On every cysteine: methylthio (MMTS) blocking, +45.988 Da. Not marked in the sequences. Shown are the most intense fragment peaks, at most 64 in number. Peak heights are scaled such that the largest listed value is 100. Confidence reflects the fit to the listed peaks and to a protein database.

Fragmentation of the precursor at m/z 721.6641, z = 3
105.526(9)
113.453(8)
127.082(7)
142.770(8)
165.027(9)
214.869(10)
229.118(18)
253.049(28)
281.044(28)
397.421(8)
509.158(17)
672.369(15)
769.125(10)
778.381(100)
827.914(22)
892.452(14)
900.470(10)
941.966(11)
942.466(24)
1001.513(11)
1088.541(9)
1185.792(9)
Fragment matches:
778.38: y14^2
281.04: b2
253.05: a2
942.47: y9-NH3
827.91: y15^2
229.12: int. VE
509.16: b4
892.45: y16^2
941.97: y17^2
1088.54: y10
Call: CMVEVPQELETSTGHSLEK
Posterior probability: 90%
PTMs: only the fixed ones
Molecular formula: C89H147N23O33S3
Monoisotopic mass: 2161.9694 Da
Precursor mass error: +0.5 ppm
Intensity explained: 70%
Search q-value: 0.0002
Taxon: Homo sapiens
Neutral mass: 2161.970 Da

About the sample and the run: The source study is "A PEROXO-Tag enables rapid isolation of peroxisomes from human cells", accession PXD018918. The origin of the sample is Homo sapiens. The sample: strain: HEK293T; material: whole-cell lysate; extract: none (whole-cell digest); pool: Control-PEROXO and HA-PEROXO cells combined, high pH fractionated. Enzyme: trypsin. MS/MS acquired on Q Exactive HF-X.